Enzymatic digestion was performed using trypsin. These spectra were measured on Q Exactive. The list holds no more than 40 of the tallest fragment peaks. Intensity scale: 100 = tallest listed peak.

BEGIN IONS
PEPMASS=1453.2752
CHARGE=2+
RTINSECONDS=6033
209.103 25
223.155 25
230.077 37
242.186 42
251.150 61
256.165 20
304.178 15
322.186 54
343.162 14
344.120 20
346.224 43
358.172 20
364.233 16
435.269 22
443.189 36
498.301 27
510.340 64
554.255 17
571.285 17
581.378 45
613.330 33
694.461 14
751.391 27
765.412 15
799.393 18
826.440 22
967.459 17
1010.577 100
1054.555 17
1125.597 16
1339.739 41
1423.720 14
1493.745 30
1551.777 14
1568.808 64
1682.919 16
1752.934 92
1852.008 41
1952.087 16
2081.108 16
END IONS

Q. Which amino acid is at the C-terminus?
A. Lysine (K).

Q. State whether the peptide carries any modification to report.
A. No reportable modification.

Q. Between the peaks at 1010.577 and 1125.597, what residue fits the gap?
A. The interval measures 115.020 and matches aspartate (D), residue mass 115.027.

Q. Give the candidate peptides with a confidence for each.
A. AALKNDNVEVVAINDLTDANMLAHLLK, 99%

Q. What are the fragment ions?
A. 209.103 [int. AH], 223.155 [int. HL-CO], 230.077 [int. ND], 242.186 [y2-H2O], 251.150 [int. HL], 256.165 [b3], 322.186 [int. LAH], 343.162 [int. NVE], 344.120 [int. NDN], 358.172 [int. KND], 364.233 [int. HLL], 435.269 [int. LAHL], 443.189 [int. NDNV], 498.301 [b5], 510.340 [y4], 581.378 [y5], 613.330 [b6], 694.461 [y6], 826.440 [b8], 1010.577 [y9], 1054.555 [b10], 1125.597 [y10], 1339.739 [y12], 1551.777 [y14-NH3], 1568.808 [y14], 1752.934 [y16], 1852.008 [y17]

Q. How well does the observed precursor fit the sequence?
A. Calculated m/z 1453.2762 implies an error of -0.7 ppm.

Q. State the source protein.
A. Glyceraldehyde-3-phosphate dehydrogenase (gap, A0AAX6BS42), residues 20 to 46.

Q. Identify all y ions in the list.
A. y4, y5, y6, y9, y10, y12, y14, y16 and y17.

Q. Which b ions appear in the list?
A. b3, b5, b6, b8 and b10.